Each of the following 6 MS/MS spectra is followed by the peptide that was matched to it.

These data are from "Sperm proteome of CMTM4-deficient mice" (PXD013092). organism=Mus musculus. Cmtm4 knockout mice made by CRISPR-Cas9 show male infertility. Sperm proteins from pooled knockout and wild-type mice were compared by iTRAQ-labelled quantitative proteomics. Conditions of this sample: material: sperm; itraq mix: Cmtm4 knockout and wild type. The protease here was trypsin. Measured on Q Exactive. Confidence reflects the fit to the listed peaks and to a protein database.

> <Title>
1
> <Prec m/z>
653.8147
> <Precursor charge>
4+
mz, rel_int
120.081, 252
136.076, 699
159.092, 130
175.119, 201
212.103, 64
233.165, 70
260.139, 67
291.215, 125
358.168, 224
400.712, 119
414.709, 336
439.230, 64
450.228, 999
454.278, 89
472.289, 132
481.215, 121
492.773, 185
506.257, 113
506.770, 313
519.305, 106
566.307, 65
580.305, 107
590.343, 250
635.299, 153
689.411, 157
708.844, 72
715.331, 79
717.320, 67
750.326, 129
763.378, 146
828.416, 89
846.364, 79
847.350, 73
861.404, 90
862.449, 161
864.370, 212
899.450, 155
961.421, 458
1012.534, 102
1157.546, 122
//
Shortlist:
1) (+144.10)-DNFHGLAIFLDTYPNDETTER (99%)
Modified residues: an iTRAQ 4-plex tag on the N-terminus
Theoretical neutral mass: 2611.2312 Da
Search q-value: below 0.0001
Stretches of unproven order: N2-G5, L10-Y13, T18-E20
Assignments: 450.228: b7 2+ | 136.076: immonium Y | 961.421: y8 | 414.709: b6 2+ | 506.770: b8 2+ | 120.081: immonium F | 358.168: b5 2+ | 864.370: y7 | 175.119: y1 | 899.450: b7 | 635.299: y5 | 750.326: y6 | 481.215: y8 2+ | 506.257: y4 | 580.305: b9 2+ | 1012.534: b8 | 828.416: b6 | 715.331: b5 | 846.364: y7-H2O | 847.350: y7-NH3 | 260.139: b1 | 212.103: PN internal

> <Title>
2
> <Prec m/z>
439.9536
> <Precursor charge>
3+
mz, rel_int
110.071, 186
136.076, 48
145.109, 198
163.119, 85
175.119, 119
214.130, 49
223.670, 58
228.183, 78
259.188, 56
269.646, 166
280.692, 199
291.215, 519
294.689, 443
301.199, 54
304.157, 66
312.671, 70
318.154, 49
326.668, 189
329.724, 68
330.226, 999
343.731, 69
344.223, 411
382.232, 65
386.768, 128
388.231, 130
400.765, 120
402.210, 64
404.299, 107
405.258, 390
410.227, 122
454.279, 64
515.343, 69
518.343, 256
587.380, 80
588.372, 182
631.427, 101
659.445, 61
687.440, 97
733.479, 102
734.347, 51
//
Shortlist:
1) (+144.10)-GK(+144.10)NVLINK(+144.10) (90%)
Modified residues: an iTRAQ 4-plex tag on the N-terminus, an iTRAQ 4-plex tag on K2 and an iTRAQ 4-plex tag on K8
Theoretical neutral mass: 1316.8505 Da
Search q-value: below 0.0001
Stretches of unproven order: G1-N3
Assignments: 291.215: y1 | 294.689: b3 2+ | 344.223: b4 2+ | 405.258: y2 | 518.343: y3 | 145.109: intact tag | 588.372: b3 | 388.231: y2-NH3 | 400.765: b5 2+ | 631.427: y4 | 687.440: b4 | 659.445: a4

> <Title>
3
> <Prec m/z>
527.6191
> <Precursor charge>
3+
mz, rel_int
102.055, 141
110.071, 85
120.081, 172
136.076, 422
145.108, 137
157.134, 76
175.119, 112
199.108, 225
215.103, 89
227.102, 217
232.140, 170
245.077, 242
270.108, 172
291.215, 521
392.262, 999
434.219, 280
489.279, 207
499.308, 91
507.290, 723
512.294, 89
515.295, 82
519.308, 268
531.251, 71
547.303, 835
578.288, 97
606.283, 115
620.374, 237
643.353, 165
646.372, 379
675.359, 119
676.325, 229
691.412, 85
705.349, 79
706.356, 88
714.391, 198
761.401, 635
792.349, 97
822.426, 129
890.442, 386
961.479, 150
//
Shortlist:
1) (+144.10)-MTGLVDEAIDTK(+144.10) (99%)
Modified residues: an iTRAQ 4-plex tag on the N-terminus and an iTRAQ 4-plex tag on K12
Theoretical neutral mass: 1579.8371 Da
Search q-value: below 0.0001
Stretches of unproven order: M1-G3
Assignments: 392.262: y2 | 547.303: b4 | 507.290: y3 | 761.401: b6 | 291.215: y1 | 890.442: b7 | 646.372: b5 | 434.219: b3 | 519.308: a4 | 245.077: DE internal | 620.374: y4 | 489.279: y3-H2O | 961.479: b8 | 102.055: immonium E | 145.108: intact tag | 215.103: VD internal | 691.412: y5

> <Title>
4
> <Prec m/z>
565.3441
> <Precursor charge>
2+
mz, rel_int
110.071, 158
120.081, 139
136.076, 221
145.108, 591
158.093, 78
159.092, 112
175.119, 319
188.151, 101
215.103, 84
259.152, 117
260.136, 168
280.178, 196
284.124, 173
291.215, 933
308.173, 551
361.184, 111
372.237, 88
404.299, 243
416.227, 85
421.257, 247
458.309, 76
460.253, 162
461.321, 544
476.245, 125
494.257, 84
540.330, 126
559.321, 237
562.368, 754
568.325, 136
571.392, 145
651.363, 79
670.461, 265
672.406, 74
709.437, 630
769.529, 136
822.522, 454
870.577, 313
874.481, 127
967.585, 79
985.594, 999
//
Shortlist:
1) (+144.10)-YLFTGLK(+144.10) (99%)
Modified residues: an iTRAQ 4-plex tag on the N-terminus and an iTRAQ 4-plex tag on K7
Theoretical neutral mass: 1128.6787 Da
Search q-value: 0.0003
Stretches of unproven order: none
Assignments: 291.215: y1 | 562.368: y4 | 709.437: y5 | 145.108: intact tag | 308.173: b1 | 461.321: y3 | 822.522: y6 | 421.257: b2 | 404.299: y2 | 136.076: immonium Y | 280.178: a1 | 120.081: immonium F | 568.325: b3 | 540.330: a3 | 651.363: b4-H2O

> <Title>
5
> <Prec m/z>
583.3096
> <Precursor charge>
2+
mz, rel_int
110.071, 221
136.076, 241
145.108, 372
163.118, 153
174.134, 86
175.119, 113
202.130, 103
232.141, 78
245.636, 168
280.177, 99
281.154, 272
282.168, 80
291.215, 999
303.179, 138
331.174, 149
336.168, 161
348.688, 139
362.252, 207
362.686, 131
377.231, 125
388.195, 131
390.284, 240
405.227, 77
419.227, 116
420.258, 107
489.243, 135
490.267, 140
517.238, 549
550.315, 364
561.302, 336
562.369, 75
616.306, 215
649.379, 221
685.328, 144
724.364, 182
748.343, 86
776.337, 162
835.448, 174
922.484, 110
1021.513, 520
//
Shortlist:
1) (+144.10)-GEGEVC(+57.02)VK(+144.10) (99%)
Modified residues: an iTRAQ 4-plex tag on the N-terminus, carbamidomethylation on C6 and an iTRAQ 4-plex tag on K8
Theoretical neutral mass: 1164.6052 Da
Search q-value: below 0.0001
Stretches of unproven order: none
Assignments: 291.215: y1 | 517.238: b4 | 145.108: intact tag | 550.315: y3 | 390.284: y2 | 649.379: y4 | 616.306: b5 | 835.448: y6 | 776.337: b6 | 331.174: b2 | 303.179: a2 | 489.243: a4 | 388.195: b3 | 202.130: b1 | 174.134: a1 | 748.343: a6

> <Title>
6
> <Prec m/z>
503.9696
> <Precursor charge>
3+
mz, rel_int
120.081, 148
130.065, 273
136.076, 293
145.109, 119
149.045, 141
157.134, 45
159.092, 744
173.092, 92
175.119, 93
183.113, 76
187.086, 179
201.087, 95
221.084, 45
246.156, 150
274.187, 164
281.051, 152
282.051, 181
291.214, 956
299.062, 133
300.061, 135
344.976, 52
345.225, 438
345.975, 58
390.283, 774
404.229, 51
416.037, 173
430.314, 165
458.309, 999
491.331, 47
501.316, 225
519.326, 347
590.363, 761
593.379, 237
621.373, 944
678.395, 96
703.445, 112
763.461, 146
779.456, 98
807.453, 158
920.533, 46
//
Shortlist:
1) (+144.10)-TVIYWLAEVK(+144.10) (99%)
Modified residues: an iTRAQ 4-plex tag on the N-terminus and an iTRAQ 4-plex tag on K10
Theoretical neutral mass: 1508.8846 Da
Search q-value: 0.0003
Stretches of unproven order: none
Assignments: 458.309: b3 | 291.214: y1 | 621.373: b4 | 390.283: y2 | 590.363: y4 | 159.092: immonium W | 345.225: b2 | 519.326: y3 | 136.076: immonium Y | 593.379: a4 | 501.316: y3-H2O | 430.314: a3 | 274.187: y1-NH3 | 807.453: b5 | 246.156: b1 | 145.109: intact tag | 703.445: y5 | 779.456: a5 | 201.087: AE internal | 173.092: AE-CO internal | 920.533: b6